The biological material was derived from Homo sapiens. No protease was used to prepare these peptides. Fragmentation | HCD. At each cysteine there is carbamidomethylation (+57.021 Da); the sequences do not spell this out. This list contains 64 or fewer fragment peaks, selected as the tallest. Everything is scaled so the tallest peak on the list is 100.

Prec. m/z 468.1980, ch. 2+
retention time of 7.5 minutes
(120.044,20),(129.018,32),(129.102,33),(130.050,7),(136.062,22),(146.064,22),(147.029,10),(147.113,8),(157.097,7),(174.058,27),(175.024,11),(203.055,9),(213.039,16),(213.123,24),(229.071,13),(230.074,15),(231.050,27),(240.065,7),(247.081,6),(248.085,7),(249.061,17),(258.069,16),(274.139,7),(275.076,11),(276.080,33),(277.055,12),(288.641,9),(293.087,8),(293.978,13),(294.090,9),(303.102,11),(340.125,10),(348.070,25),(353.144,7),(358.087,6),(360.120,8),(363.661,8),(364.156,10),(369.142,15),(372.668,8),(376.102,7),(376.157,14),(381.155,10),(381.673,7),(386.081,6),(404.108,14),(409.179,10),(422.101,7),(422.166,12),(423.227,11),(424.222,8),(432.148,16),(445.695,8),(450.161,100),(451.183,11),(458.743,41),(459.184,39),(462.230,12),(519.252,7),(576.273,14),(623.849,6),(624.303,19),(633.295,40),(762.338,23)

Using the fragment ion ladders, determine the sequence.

The precursor m/z of 468.1980 at charge 2+ translates to a neutral mass of 934.381 Da.

y ions, from the C-terminus, starting at water plus a proton (19.018):
y1 147.113: +128.095 = K
y? 462.230: +315.117 = a gap, perhaps E + W
y? 519.252: +57.022 = G
y? 576.273: +57.021 = G
y? 633.295: +57.022 = G
y? 762.338: +129.043 = E
Final y -> MH+: 173.05 = M with the terminal +42.01

Start at 1.007 (a proton) and follow the b series from the N-terminus:
b1 174.058: +173.051 = M with the terminal +42.01
b2 303.102: +129.044 = E
b3 360.120: +57.018 = G

These steps get as far as (ac)-MEGGG[315.117]K, leaving the gaps open.

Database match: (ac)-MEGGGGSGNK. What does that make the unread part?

315.117 = GSGN (calculated 315.118)
The peptide's calculated mass is 934.381 Da.

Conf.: 99%
Fragment ions: 129.102 is y1-H2O, 146.064 is a1, 147.113 is y1, 174.058 is b1, 288.641 is y7++, 303.102 is b2, 360.120 is b3, 372.668 is y9-H2O++, 381.673 is y9++, 462.230 is y5, 519.252 is y6, 576.273 is y7, 633.295 is y8, 762.338 is y9